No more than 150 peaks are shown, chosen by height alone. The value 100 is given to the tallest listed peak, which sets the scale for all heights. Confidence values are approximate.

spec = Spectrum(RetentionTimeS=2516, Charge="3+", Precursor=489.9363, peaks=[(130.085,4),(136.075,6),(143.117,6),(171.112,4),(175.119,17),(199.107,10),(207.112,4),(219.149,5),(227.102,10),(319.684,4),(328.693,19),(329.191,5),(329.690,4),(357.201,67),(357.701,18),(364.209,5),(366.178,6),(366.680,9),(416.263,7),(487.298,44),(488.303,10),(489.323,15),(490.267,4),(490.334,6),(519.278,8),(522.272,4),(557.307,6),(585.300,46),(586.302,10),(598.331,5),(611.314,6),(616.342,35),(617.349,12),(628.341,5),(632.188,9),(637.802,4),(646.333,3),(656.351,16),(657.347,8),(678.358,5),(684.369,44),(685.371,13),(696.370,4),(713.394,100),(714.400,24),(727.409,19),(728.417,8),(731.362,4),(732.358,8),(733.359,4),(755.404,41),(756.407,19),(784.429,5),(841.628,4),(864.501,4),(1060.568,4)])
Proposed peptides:
1) GIREEVAPEAQLR, probability 0.99
PTMs: none
Formula: C62H106N20O21
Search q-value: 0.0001
Protein: ADAMTS-like 3 (Adamtsl3, G3UXC7)
Location: 1153-1165
Taxon: Mus musculus
Peak labels: 175.119 = y1, 416.263 = y3, 487.298 = y4, 616.342 = y5, 713.394 = y6, 357.201 = y6²⁺, 784.429 = y7, 171.112 = b2, 585.300 = b5, 684.369 = b6, 755.404 = b7, 598.331 = y5-H2O, 696.370 = y6-NH3, 143.117 = a2, 557.307 = a5, 727.409 = a7, 199.107 = internal-PE-CO, 227.102 = internal-PE, 357.701 = y6²⁺+i, 488.303 = y4+i, 586.302 = b5+i, 617.349 = y5+i, 685.371 = b6+i, 714.400 = y6+i, 728.417 = a7+i, 756.407 = b7+i

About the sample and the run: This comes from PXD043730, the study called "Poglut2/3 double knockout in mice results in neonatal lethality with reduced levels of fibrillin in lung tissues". Biological source: Mus musculus. Digestion protease: trypsin. These are HCD spectra acquired on Q Exactive.